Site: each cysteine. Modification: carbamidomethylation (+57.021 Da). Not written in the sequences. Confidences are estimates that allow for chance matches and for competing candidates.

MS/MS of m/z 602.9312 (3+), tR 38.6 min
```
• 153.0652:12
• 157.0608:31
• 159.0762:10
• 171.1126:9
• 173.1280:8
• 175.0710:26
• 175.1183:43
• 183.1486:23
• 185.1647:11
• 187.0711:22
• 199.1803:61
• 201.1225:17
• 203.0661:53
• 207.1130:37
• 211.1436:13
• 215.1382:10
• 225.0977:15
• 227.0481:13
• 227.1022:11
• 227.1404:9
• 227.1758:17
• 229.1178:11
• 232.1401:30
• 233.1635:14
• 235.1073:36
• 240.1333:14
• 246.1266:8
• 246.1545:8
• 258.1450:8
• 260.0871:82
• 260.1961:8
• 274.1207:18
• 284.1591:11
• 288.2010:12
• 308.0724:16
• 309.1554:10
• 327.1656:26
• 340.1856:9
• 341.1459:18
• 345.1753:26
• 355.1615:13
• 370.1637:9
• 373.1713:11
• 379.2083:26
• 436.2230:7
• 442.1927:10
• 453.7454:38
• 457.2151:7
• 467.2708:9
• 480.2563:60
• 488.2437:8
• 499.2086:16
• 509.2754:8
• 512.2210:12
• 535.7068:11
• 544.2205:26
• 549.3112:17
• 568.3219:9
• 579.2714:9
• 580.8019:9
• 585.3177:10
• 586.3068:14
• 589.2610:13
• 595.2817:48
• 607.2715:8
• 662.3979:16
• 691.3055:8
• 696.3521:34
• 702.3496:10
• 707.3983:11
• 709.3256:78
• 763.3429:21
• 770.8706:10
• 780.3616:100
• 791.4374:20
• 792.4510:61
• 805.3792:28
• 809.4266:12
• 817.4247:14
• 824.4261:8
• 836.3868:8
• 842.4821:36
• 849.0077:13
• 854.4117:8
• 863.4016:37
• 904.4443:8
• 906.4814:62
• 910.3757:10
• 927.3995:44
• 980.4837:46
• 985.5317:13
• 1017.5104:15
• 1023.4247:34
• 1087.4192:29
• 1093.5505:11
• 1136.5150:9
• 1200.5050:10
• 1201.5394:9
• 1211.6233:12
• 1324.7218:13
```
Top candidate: SDGLSFLCM[Oxidation]ANDTFGR [99%]
Precursor mass error: +0.3 ppm
Cleavages seen: 13 of 15
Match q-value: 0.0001
Order not shown by the fragments: S1-D2, S5-F6
Fragment annotation: a2 (175.07) | y1 (175.12) | b2 (203.07) | y2 (232.14) | int(GLS-H2O) (240.13) | int(GLS) (258.15) | b3 (260.09) | a4 (345.18) | b4 (373.17) | y3 (379.21) | b5-H2O (442.19) | y4 (480.26) | y9-CH4SO++ (512.22) | y9-NH3++ (535.71) | y9++ (544.22) | b6-H2O (589.26) | y5 (595.28) | b6 (607.27) | b7-H2O (702.35) | y6 (709.33) | y7-NH3 (763.34) | y7 (780.36) | y8-CH4SO (863.40) | y8-NH3 (910.38) | y8 (927.40) | y9-CH4SO (1023.42) | y9 (1087.42) | y10-CH4SO (1136.52) | y10 (1200.51)

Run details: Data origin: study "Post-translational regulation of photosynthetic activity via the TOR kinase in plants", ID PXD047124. Sample species: Nicotiana benthamiana. Recorded for this sample: material: leaf; treatment: biotin labelling; extract: streptavidin enrichment of biotinylated proteins. Digestion enzyme: trypsin. Run on Q Exactive, fragmented with HCD.